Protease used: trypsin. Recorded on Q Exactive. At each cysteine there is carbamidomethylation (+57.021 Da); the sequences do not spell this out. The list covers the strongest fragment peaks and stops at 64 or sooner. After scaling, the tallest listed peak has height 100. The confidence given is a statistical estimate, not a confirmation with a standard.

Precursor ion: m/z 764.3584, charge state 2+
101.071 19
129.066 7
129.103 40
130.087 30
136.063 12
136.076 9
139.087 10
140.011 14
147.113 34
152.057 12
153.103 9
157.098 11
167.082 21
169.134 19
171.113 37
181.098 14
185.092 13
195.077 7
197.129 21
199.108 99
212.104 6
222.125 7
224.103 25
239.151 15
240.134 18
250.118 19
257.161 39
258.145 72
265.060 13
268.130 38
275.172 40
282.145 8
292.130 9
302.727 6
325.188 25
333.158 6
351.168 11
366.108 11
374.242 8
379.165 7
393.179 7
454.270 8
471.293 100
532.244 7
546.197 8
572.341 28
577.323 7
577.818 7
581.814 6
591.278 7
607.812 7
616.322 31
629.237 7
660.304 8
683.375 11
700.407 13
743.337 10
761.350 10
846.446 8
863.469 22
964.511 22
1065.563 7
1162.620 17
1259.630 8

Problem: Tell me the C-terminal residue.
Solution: Lysine, i.e. K.

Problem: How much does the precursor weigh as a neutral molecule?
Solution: It is 1526.702 Da, since (m/z − 1.00728) × 2 gives that value.

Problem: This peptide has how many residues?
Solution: It has 13 residues.

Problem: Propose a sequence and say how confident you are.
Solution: TPS[Phospho]PTTYQTPVQK - 98%

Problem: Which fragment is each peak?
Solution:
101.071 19 immonium Q
129.066 7 ?
129.103 40 y1-H2O
130.087 30 y1-NH3
136.063 12 ?
136.076 9 immonium Y
139.087 10 ?
140.011 14 ?
147.113 34 y1
152.057 12 ?
153.103 9 ?
157.098 11 ?
167.082 21 ?
169.134 19 internal-PV-CO
171.113 37 a2
181.098 14 b2-H2O
185.092 13 ?
195.077 7 ?
197.129 21 internal-PV
199.108 99 b2
212.104 6 ?
222.125 7 ?
224.103 25 ?
239.151 15 ?
240.134 18 ?
250.118 19 ?
257.161 39 y2-H2O
258.145 72 y2-NH3
265.060 13 internal-PS[Phospho]
268.130 38 b3-H3PO4
275.172 40 y2
282.145 8 ?
292.130 9 internal-YQ
302.727 6 ?
325.188 25 internal-PVQ
333.158 6 ?
351.168 11 ?
366.108 11 b3
374.242 8 y3
379.165 7 ?
393.179 7 internal-TYQ
454.270 8 y4-NH3
471.293 100 y4
532.244 7 ?
546.197 8 b5-H2O
572.341 28 y5
577.323 7 ?
577.818 7 ?
581.814 6 y10(2+)
591.278 7 internal-PTTYQ
607.812 7 ?
616.322 31 y11-H3PO4(2+)
629.237 7 ?
660.304 8 ?
683.375 11 y6-NH3
700.407 13 y6
743.337 10 ?
761.350 10 ?
846.446 8 y7-NH3
863.469 22 y7
964.511 22 y8
1065.563 7 y9
1162.620 17 y10
1259.630 8 ?

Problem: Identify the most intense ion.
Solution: m/z 471.293, ion y4, the last 4 residues (PVQK), charge 1+.

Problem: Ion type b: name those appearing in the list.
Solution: b2 and b3.

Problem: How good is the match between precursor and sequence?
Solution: Using the theoretical m/z of 764.3582, one obtains an error of +0.3 ppm.

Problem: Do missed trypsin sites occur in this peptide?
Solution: None present.